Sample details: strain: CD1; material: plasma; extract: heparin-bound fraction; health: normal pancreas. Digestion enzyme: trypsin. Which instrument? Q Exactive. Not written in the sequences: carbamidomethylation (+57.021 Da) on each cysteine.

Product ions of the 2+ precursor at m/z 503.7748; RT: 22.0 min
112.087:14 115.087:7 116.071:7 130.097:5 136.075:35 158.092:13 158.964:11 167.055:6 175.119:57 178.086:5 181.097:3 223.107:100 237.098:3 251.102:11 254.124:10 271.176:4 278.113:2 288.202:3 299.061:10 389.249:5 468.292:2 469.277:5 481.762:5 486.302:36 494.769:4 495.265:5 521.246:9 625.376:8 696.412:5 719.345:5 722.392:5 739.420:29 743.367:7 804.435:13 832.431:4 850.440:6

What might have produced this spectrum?
#1 SYNRPTLR (confidence 0.99)

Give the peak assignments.
223.11 [a2] | 175.12 [y1] | 486.30 [y4] | 136.08 [imm(Y)] | 739.42 [y6-NH3] | 112.09 [imm(R-NH3)] | 158.09 [y1-NH3] | 804.44 [a7] | 251.10 [b2] | 521.25 [b4] | 625.38 [y5-NH3] | 719.35 [b6] | 469.28 [y4-NH3] | 389.25 [y3] | 495.27 [prec-NH3^2+] | 832.43 [b7] | 494.77 [prec-H2O^2+] | 271.18 [y2-NH3] | 288.20 [y2] | 468.29 [y4-H2O] | 278.11 [int YN]